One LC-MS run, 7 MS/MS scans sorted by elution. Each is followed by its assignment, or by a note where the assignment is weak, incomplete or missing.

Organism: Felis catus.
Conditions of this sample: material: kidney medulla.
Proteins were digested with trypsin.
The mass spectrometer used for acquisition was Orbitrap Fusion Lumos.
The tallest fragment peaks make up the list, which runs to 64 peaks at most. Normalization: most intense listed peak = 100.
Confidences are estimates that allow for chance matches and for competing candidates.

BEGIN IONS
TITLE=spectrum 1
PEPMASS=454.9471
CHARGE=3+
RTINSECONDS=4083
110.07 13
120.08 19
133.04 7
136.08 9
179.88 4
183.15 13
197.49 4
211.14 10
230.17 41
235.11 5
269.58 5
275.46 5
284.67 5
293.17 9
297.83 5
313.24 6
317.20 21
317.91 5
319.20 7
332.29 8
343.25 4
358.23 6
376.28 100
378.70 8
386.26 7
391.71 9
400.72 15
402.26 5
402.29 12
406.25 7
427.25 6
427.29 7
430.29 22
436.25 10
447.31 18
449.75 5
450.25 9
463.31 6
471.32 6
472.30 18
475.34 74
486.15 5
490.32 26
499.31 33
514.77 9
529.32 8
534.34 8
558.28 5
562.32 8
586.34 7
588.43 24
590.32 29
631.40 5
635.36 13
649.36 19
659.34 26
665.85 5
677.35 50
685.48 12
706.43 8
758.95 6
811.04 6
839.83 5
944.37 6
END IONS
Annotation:
376.28,y1 +K(+229.16)
475.34,y2 +V
588.43,y3 +L
685.48,y4 +P
317.20,b1 +(+229.16)-S
430.29,b2 +L
590.32,b3 +C(+57.02)
677.35,b4 +S
659.34,b4-H2O
402.29,a2
562.32,a3
649.36,a4
183.15,internal PL-CO
211.14,internal PL
133.04,imm. C(cam)
230.17,whole tag
Likeliest peptide: (+229.16)-SLC(+57.02)SPLVK(+229.16) as its M+1 isotope
How sure: 0.99
Backbone bonds with an ion: 7 of 7

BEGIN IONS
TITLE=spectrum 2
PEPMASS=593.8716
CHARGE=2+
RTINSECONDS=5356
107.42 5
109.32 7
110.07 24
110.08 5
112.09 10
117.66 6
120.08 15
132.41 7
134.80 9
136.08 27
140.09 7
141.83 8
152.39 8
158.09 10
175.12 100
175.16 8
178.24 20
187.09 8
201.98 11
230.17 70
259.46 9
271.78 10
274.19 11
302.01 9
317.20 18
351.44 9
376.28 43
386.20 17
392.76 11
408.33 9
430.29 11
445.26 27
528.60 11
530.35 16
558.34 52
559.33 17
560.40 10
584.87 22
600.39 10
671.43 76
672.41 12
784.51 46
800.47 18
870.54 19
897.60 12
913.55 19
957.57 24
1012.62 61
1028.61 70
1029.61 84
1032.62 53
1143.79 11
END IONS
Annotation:
175.12,y1 +R
274.19,y2 +V
600.39,b3 +K(+229.16)IE
671.43,b4 +A
800.47,b5 +E
913.55,b6 +I
1012.62,b7 +V
158.09,y1-NH3
584.87,p-H2O²⁺
112.09,imm. R-NH3
230.17,whole tag
Likeliest peptide: K(+229.16)IEAEIVR
How sure: 0.55
Close rivals: (+229.16)-SQLLILDR, 0.20; (+229.16)-KIEAEIVR, 0.05; something else, 0.20

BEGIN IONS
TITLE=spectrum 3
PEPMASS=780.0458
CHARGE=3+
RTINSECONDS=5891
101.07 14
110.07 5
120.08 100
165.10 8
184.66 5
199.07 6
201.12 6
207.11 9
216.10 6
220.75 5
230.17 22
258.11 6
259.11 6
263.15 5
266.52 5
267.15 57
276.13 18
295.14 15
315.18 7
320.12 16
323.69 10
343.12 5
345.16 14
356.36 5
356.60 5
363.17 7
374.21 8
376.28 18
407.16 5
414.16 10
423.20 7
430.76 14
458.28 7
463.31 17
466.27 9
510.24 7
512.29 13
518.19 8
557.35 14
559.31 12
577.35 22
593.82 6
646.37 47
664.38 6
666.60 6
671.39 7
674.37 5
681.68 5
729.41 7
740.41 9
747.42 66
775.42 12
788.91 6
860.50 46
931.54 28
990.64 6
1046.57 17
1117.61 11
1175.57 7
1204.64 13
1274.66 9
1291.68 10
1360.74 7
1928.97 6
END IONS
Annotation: none made
Likeliest peptide: not identified

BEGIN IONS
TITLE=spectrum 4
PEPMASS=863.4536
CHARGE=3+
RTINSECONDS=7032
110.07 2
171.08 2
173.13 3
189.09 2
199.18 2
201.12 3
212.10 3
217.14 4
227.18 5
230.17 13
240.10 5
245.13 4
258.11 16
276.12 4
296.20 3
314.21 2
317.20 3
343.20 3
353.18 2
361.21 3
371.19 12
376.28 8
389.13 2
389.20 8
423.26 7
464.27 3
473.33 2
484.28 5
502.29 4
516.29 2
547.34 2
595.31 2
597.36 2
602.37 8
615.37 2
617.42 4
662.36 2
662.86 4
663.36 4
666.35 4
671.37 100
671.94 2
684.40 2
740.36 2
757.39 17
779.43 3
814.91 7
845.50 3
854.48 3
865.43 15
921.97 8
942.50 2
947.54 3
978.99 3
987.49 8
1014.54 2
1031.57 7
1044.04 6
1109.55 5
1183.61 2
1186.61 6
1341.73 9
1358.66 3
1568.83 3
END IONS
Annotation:
376.28,y1 +K(+229.16)
602.37,y3 +PE
845.50,y5 +SR
423.26,y5²⁺
1031.57,y7 +GE
516.29,y7²⁺
1341.73,y10 +PNV
671.37,y10²⁺
757.39,y12²⁺ +GD
814.91,y13²⁺ +D
865.43,y14²⁺ +T
921.97,y15²⁺ +L
987.49,y16²⁺ +M
1044.04,y17²⁺ +I
189.09,b2 +ST
276.12,b3 +S
389.20,b4 +I
502.29,b5 +I
615.37,b6 +I
1014.54,y7-NH3
662.36,y10-H2O²⁺
662.86,y10-NH3²⁺
171.08,b2-H2O
258.11,b3-H2O
371.19,b4-H2O
484.28,b5-H2O
597.36,b6-H2O
361.21,a4
173.13,internal SI-CO
199.18,internal II-CO
201.12,internal SI
212.10,internal PN
217.14,internal IM-CO
227.18,internal II
245.13,internal IM
296.20,internal SII-H2O
314.21,internal SII
389.13,internal TDGD
230.17,whole tag
663.36,y10-NH3²⁺ M+1
Likeliest peptide: STSIIIMLTDGDPNVGESRPEK(+229.16)
How sure: 0.99
Mass error: +0.9 ppm | Backbone bonds with an ion: 14 of 21

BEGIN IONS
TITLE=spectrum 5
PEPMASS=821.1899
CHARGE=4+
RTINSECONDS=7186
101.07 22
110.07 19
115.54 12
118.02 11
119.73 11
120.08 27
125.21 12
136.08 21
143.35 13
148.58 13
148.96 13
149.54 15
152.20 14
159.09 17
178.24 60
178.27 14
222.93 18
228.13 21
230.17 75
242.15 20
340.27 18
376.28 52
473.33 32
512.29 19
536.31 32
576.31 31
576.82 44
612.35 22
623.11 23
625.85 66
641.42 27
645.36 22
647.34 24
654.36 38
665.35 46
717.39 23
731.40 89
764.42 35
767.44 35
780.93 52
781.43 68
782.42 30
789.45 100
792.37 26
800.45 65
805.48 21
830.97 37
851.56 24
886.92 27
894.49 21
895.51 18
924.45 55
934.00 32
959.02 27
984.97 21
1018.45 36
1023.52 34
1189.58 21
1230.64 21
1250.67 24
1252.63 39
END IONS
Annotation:
376.28,y1 +K(+229.16)
536.31,y2 +C(+57.02)
665.35,y3 +E
764.42,y4 +V
924.45,y5 +C(+57.02)
1023.52,y6 +V
1252.63,y8 +QT
645.36,b4
782.42,b5 +H
895.51,b6 +I
512.29,b7²⁺ +Q
576.31,b8²⁺ +Q
1250.67,b9 +V
625.85,b9²⁺
654.36,b10²⁺ +G
731.40,b12²⁺ +PG
780.93,b13²⁺ +V
894.49,b15²⁺ +VQ
647.34,y3-H2O
101.07,imm. Q
110.07,imm. H
230.17,whole tag
576.82,b8²⁺ M+1
781.43,b13²⁺ M+1
Likeliest peptide: (+229.16)-GMQVHIQQVGPGVVQQIQTVC(+57.02)VEC(+57.02)K(+229.16) as its M+1 isotope
How sure: 0.98
Backbone bonds with an ion: 17 of 24

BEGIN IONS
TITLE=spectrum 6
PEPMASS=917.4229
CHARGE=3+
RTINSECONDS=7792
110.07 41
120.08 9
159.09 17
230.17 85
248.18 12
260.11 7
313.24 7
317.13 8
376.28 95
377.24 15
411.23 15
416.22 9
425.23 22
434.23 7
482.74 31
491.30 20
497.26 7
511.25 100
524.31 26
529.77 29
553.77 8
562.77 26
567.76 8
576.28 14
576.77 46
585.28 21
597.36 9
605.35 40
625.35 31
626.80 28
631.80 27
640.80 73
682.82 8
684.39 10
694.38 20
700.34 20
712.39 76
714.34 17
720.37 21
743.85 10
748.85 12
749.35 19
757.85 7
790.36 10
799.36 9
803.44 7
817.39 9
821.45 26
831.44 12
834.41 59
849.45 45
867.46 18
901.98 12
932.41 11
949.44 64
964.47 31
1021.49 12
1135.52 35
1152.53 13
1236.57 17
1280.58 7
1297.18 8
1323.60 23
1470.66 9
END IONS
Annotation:
376.28,y1 +K(+229.16)
491.30,y2 +D
605.35,y3 +N
720.37,y4 +D
834.41,y5 +N
949.44,y6 +D
1135.52,y7 +W
1236.57,y8 +T
1323.60,y9 +S
1470.66,y10 +F
377.24,b1 +(+229.16)-F
524.31,b2 +F
625.35,b3 +T
712.39,b4 +S
849.45,b5 +H
425.23,b5²⁺
964.47,b6 +N(+0.98)
482.74,b6²⁺
1021.49,b7 +G
511.25,b7²⁺
1152.53,b8 +M
576.77,b8²⁺
640.80,b9²⁺ +Q
714.34,b10²⁺ +F
757.85,b11²⁺ +S
817.39,y5-NH3
932.41,y6-NH3
694.38,b4-H2O
831.44,b5-H2O
416.22,b5-H2O²⁺
567.76,b8-H2O²⁺
631.80,b9-H2O²⁺
748.85,b11-H2O²⁺
799.36,b12-H2O²⁺
597.36,a3
684.39,a4
821.45,a5
260.11,internal MQ
317.13,internal GMQ
110.07,imm. H
120.08,imm. F
159.09,imm. W
230.17,whole tag
749.35,b11-H2O²⁺ M+1
Likeliest peptide: (+229.16)-FFTSHN(+0.98)GMQFSTWDNDNDK(+229.16)
How sure: 0.99
Mass error: -0.6 ppm | Backbone bonds with an ion: 18 of 18

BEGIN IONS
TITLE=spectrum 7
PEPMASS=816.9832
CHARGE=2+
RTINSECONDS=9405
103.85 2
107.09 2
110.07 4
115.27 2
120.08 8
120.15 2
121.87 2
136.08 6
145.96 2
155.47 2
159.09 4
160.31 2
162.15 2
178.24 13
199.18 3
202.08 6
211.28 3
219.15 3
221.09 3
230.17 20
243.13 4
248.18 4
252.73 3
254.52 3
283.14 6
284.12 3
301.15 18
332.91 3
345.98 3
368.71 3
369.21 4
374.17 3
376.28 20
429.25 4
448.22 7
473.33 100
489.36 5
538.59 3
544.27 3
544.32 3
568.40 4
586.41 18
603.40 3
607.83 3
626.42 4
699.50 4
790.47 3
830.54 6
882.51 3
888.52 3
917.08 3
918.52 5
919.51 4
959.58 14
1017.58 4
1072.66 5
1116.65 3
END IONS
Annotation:
376.28,y1 +K(+229.16)
473.33,y2 +P
586.41,y3 +L
699.50,y4 +L
830.54,y5 +M
959.58,y6 +E
1072.66,y7 +I
202.08,b2 +NS
301.15,b3 +V
448.22,b4 +F
568.40,y3-H2O
283.14,b3-H2O
284.12,b3-NH3
544.27,b5-NH3
243.13,internal IE
374.17,internal IEM
120.08,imm. F
230.17,whole tag
Likeliest peptide: NSVFLIEMLLPK(+229.16)
How sure: 0.99
Mass error: -0.3 ppm | Backbone bonds with an ion: 10 of 11